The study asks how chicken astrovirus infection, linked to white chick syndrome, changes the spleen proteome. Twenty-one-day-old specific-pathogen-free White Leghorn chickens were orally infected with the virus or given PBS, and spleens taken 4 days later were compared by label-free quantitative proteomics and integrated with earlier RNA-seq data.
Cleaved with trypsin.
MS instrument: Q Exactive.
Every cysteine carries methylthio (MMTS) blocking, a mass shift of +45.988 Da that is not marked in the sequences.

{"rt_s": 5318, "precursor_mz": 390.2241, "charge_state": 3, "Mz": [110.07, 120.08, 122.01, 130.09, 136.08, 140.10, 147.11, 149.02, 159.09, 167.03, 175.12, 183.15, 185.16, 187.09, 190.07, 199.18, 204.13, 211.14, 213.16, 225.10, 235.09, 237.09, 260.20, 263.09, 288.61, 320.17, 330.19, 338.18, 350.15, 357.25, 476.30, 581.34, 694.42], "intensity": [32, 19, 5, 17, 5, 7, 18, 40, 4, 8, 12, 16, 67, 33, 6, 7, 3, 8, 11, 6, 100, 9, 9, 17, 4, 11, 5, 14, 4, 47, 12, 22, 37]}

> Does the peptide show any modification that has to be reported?
No modification to report.

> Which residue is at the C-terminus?
Lysine, i.e. K.

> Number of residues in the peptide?
Residues: 10.

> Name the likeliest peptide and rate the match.
VICILSHPIK - high, 99%

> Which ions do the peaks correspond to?
internal-IC-CO (235.09), a2 (185.16), y3 (357.25), y6 (694.42), H immonium (110.07), y5 (581.34), y1 (147.11), y1-NH3 (130.09), internal-IC (263.09), internal-LSH (338.18), y4-H2O (476.30), b2 (213.16), internal-LSH-H2O (320.17), y2 (260.20), internal-PI (211.14), internal-SH (225.10)

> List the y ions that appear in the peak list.
y1, y2, y3, y5 and y6.